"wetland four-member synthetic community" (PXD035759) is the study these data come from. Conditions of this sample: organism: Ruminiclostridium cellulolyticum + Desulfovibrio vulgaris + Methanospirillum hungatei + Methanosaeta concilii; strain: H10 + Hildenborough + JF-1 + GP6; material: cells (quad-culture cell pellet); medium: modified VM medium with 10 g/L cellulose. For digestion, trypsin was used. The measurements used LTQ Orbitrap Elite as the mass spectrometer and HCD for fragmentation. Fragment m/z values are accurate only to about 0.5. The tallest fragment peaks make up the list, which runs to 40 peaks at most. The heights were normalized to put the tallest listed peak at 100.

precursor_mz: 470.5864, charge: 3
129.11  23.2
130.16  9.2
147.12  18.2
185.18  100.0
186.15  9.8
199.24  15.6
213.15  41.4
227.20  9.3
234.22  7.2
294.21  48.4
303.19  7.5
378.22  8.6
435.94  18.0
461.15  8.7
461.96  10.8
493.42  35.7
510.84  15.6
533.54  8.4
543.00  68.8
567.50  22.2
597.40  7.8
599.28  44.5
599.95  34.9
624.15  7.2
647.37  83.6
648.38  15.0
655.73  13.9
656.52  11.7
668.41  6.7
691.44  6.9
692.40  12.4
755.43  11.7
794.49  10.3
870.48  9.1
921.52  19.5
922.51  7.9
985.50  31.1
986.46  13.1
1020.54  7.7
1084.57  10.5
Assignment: VLIVDDSAFM[Oxidation]RK
Match confidence: confident
Other possibilities: nothing close
Formula: C62H104N16O19S
Calculated monoisotopic mass: 1408.7384 Da
Source protein: Protein-glutamate methylesterase/protein-glutamine glutaminase (cheB, B8I3N1)
What each peak is: y1-H2O at 129.11, y1 at 147.12, a2 at 185.18, b2 at 213.15, y2 at 303.19, y6^2 at 378.22, y7^2 at 435.94, y8^2 at 493.42, y9^2 at 543.00, y4 at 597.40, y10^2 at 599.28, y11^2 at 655.73, y5 at 668.41, y6 at 755.43, y7 at 870.48, y8 at 985.50, y8 isotope at 986.46, y9 at 1084.57